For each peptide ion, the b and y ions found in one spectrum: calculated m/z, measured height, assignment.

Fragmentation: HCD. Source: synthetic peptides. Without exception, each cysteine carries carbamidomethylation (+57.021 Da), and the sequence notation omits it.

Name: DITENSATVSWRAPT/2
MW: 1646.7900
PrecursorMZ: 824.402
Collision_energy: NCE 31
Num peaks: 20
120.066 5 y1
217.118 77 y2
229.118 36 b2
288.155 10 y3
330.166 16 b3
444.257 33 y4
459.209 5 b4
573.251 5 b5
630.336 31 y5
660.284 11 b6
717.368 100 y6
816.436 54 y7
917.484 59 y8
988.521 39 y9
1075.553 33 y10
1189.596 36 y11
1318.639 13 y12
1360.649 5 b12
1419.686 5 y13
1431.686 11 b13

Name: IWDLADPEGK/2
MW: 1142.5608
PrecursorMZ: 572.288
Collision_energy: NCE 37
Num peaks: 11
147.113 3 y1
204.134 28 y2
300.171 9 b2
333.177 6 y3
415.198 13 b3
430.230 100 y4
545.257 8 y5
616.294 8 y6
729.378 8 y7
844.405 17 y8
1030.484 4 y9

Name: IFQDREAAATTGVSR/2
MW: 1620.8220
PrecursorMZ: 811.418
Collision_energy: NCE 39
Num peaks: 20
175.119 100 y1
261.160 29 b2
262.151 23 y2
418.241 26 y4
519.289 26 y5
559.799 68 y11 2+
617.313 10 y12 2+
620.336 16 y6
660.346 23 b5
691.373 48 y7
762.410 45 y8
789.389 39 b6
833.448 71 y9
860.426 13 b7
931.463 29 b8
962.490 55 y10
1002.500 32 b9
1103.548 13 b10
1233.618 10 y12
1261.617 32 b12

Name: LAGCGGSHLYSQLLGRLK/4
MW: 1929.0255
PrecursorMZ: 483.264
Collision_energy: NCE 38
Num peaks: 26
147.113 10 y1
185.128 28 b2
242.150 5 b3
260.197 7 y2
293.705 8 y5 2+
350.247 2 y6 2+
370.661 2 b8 2+
416.298 4 y3
473.319 87 y4
539.324 2 y9 2+
586.404 100 y5
595.866 2 y10 2+
664.396 6 y11 2+
699.488 48 y6
707.912 2 y12 2+
736.423 3 y13 2+
740.314 6 b8
764.933 18 y14 2+
827.546 10 y7
844.949 3 y15 2+
853.398 2 b9
873.459 5 y16 2+
914.578 27 y8
1077.641 34 y9
1103.494 1 b11
1190.726 15 y10

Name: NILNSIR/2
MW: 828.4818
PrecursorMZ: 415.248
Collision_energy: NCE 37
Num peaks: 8
175.119 40 y1
228.134 23 b2
288.203 8 y2
341.218 3 b3
375.235 13 y3
489.278 44 y4
602.362 100 y5
715.446 3 y6

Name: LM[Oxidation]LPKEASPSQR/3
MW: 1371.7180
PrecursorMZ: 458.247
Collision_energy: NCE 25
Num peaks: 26
175.119 4 y1
244.135 65 y4 2+
261.127 45 b2
287.651 10 y5 2+
303.178 3 y2
364.704 4 b6 2+
374.211 17 b3
390.210 17 y3
400.223 9 b7 2+
443.739 14 b8 2+
451.738 15 y8 2+
471.264 1 b4
487.262 100 y4
492.265 2 b9 2+
500.265 70 y9 2+
535.781 4 b10 2+
556.807 99 y10 2+
574.294 51 y5
630.324 49 y11 2+
645.331 16 y6
728.401 3 b6
774.374 11 y7
799.438 6 b7
886.470 8 b8
902.469 2 y8
999.522 3 y9

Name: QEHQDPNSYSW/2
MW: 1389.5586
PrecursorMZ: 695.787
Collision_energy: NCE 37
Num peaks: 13
205.097 100 y1
258.108 5 b2
292.129 96 y2
319.630 3 b5 2+
395.167 38 b3
425.178 11 b7 2+
468.694 4 b8 2+
523.226 13 b4
638.253 49 b5
735.306 7 b6
849.349 11 b7
936.381 16 b8
1099.444 4 b9

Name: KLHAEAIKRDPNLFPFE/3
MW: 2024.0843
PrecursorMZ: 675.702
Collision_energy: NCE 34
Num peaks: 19
148.060 50 y1
242.186 10 b2
295.129 61 y2
379.245 18 b3
392.182 100 y3
450.282 8 b4
539.250 6 y4
579.325 8 b5
581.838 9 b10 2+
630.365 5 b11 2+
650.362 8 b6
687.386 20 b12 2+
688.372 10 y11 2+
743.928 32 b13 2+
763.446 7 b7
817.462 68 b14 2+
865.989 3 b15 2+
939.523 4 b16 2+
1162.669 4 b10

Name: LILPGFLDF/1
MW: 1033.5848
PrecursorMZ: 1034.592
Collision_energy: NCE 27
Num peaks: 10
227.175 6 b2
281.113 2 y2
340.259 3 b3
394.197 1 y3
494.334 1 b5
541.266 2 y4
641.402 12 b6
695.340 100 y6
754.486 3 b7
808.424 25 y7